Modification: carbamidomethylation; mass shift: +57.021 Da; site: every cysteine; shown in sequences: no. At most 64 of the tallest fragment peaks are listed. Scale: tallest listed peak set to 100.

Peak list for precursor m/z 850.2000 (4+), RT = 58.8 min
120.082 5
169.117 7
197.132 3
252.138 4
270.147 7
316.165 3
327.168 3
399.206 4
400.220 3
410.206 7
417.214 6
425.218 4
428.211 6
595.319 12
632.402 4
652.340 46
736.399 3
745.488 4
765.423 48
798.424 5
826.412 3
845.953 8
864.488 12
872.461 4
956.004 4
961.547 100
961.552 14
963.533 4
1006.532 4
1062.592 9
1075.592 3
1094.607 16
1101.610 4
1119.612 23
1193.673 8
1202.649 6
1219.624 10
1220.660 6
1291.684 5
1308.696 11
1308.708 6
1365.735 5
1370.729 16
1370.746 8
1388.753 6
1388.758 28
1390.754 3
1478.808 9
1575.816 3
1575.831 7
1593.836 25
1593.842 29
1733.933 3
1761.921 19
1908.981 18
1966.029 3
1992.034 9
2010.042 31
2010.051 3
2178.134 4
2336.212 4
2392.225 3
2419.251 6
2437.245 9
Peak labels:
961.547  y9
765.423  y7
652.340  y6
2010.042  b18
1593.836  b14
1119.612  y11
1761.921  b16
1908.981  b17
1094.607  b9
864.488  y8
595.319  y5
1478.808  b13
1992.034  b18-H2O
1062.592  y10
2437.245  b23
1193.673  b10
1370.746  y14-H2O
845.953  b15++
270.147  int. TPA
1575.831  b14-H2O
1220.660  y12
428.211  int. PATGT
1202.649  y12-H2O
1308.708  b11
417.214  int. PAFT
1388.753  y14
120.082  immonium F
1291.684  y13
1365.735  b12
2178.134  b20
252.138  int. TPA-H2O
1101.610  y11-H2O
425.218  y3
2336.212  b22
872.461  b16-H2O++
745.488  b6
632.402  b5
197.132  int. PV
736.399  y15-H2O++
316.165  int. PAF
327.168  int. PATG
1733.933  a16
Peptide call: KRPIHLSFDVDGLDPAFTPATGTPVLGGLSYR (99%)
Modified residues: none
Precursor error: -3.6 ppm
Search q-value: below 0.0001
Neutral mass: 3396.771 Da

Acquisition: The proteins underwent trypsin digestion.